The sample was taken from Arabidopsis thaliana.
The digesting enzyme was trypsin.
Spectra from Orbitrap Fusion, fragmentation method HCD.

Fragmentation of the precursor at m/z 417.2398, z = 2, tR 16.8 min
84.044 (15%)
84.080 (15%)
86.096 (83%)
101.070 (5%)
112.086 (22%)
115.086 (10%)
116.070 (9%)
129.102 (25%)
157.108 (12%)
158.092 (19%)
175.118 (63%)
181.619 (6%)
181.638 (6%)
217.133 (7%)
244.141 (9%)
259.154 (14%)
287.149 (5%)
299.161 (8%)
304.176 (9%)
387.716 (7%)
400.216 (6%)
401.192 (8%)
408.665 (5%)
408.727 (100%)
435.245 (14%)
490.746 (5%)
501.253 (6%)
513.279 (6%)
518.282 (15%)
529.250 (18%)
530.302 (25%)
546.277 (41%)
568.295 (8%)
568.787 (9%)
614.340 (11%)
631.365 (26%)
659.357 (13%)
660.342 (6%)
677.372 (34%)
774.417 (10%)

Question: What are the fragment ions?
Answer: y1 175.118, y5 530.302, y6 677.372, b2 304.176, b5 546.277, b6 659.357, y1-H2O 157.108, y1-NH3 158.092, y5-NH3 513.279, y6-NH3 660.342, b2-NH3 287.149, b4-NH3 401.192, b5-NH3 529.250, a5 518.282, a6 631.365, precursor-NH3++ 408.727, Imm-Q-NH3 84.044, Imm-L/I 86.096, Imm-Q 101.070, Imm-R-NH3 112.086

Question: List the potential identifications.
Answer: RFGGQIR (confidence 95%)

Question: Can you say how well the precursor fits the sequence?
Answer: The mass error is -2.1 ppm, as the calculated m/z is 417.2407.